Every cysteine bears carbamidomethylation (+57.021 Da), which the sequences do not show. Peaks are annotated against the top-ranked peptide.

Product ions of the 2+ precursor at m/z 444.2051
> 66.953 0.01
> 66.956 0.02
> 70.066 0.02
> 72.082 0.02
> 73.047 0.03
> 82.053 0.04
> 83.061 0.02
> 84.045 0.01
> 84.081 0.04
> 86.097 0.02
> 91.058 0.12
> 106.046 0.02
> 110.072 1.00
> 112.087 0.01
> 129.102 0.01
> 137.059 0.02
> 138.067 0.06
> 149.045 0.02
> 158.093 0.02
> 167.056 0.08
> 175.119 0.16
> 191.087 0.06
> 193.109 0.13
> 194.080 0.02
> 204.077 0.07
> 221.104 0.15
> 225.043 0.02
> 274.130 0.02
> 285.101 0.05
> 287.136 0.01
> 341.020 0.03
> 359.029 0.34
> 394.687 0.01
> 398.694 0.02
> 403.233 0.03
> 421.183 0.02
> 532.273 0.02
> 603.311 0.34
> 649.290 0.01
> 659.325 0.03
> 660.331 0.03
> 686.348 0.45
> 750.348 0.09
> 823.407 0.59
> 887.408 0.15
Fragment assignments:
* 72.082 = imm(V)
* 84.045 = imm(E-H2O)
* 110.072 = imm(H)
* 112.087 = imm(R-NH3)
* 158.093 = y1-NH3
* 175.119 = y1
* 221.104 = b2-CH4SO
* 285.101 = b2
* 287.136 = y2-NH3
* 403.233 = y3
* 421.183 = b4-CH4SO
* 532.273 = y4
* 603.311 = y5
* 686.348 = y6-CH4SO
* 750.348 = y6
* 887.408 = p
ID: HM[Oxidation]AEVER 0.99
Modifications: oxidation on M2 | Molecular formula: C35H58N12O13S | Monoisotopic mass: 886.3967 Da | Mass error: -1.2 ppm | Intensity explained: 57% | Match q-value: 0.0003 | Protein match: DinB superfamily protein (SRIMR7_34780, A0ABY3ZBS5) | Protein positions: 43-49 | Neutral mass: 886.396 Da | Residues the ladder does not order: V5-E6

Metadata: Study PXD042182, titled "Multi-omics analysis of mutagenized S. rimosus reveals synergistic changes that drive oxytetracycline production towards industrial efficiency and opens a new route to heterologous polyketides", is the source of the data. The biological source of the sample is Streptomyces rimosus subsp. rimosus. Recorded for this sample: material: cells. The protein sample was treated with trypsin for digestion. The spectra were recorded on Q Exactive HF. Peaks come from MaxQuant's processed lists, in which most multiply charged fragments are given as 1+.